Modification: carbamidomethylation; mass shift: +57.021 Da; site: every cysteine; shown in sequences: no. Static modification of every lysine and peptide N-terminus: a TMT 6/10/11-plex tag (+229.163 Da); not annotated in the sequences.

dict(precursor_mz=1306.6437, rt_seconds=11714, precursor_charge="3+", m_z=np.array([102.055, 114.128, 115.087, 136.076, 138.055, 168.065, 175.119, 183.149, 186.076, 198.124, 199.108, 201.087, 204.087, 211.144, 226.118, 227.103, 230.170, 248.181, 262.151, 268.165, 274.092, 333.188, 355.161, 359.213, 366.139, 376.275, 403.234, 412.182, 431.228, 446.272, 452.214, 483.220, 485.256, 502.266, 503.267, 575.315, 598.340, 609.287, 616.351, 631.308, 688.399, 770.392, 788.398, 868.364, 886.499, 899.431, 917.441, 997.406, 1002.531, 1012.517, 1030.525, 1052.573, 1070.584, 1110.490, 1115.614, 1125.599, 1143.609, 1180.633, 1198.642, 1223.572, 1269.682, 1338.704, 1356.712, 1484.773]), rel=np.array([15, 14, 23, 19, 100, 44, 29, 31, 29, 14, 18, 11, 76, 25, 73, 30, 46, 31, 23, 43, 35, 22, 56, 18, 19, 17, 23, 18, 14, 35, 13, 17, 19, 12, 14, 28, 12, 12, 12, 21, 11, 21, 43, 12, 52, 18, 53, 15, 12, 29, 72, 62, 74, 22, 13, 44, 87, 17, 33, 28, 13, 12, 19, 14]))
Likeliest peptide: EGSLGDELLPLGY(+79.97)AEPEPQEGASAGAPSPTLELASR - tentative or EGSLGDELLPLGYAEPEPQEGAS(+79.97)AGAPSPTLELASR - tentative
Positional isomers that this scan does not fully resolve.
From protein: BTB/POZ domain-containing protein KCTD12 (Kctd12, Q6WVG3) | Position in protein: 151-186 | Precursor neutral mass: 3916.909 Da
Peaks accounted for (top candidate): 102.055 = imm E | 136.076 = imm Y | 175.119 = y_1 | 183.149 = int. LP-CO | 198.124 = int. PQ-CO | 199.108 = int. PT | 201.087 = int. AE | 211.144 = int. LP | 226.118 = int. PQ | 227.103 = int. EP | 230.170 = cleaved tag | 262.151 = y_2 | 268.165 = int. PLG | 333.188 = y_3 | 355.161 = int. EPQ | 359.213 = b_1 | 412.182 = int. PQEG | 446.272 = y_4 | 452.214 = int. PEPQ | 483.220 = int. PQEGA | 485.256 = b_3-H2O | 503.267 = b_3 | 575.315 = y_5 | 598.340 = b_4-H2O | 616.351 = b_4 | 688.399 = y_6 | 770.392 = b_6-H2O | 788.398 = b_6 | 886.499 = y_8 | 899.431 = b_7-H2O | 917.441 = b_7 | 1002.531 = a_8 | 1012.517 = b_8-H2O | 1030.525 = b_8 | 1052.573 = y_10-H2O | 1070.584 = y_10 | 1115.614 = a_9 | 1125.599 = b_9-H2O | 1143.609 = b_9 | 1180.633 = y_12-H2O | 1198.642 = y_12 | 1269.682 = y_13 | 1338.704 = y_14-H2O | 1356.712 = y_14 | 1484.773 = y_16

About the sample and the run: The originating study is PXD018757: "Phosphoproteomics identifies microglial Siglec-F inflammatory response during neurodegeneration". The sample comes from Mus musculus. Recorded for this sample: method: TMT labelled, phosphopeptide enrichment, LC-MS/MS. The digest was prepared with trypsin. Fragmentation mode: HCD.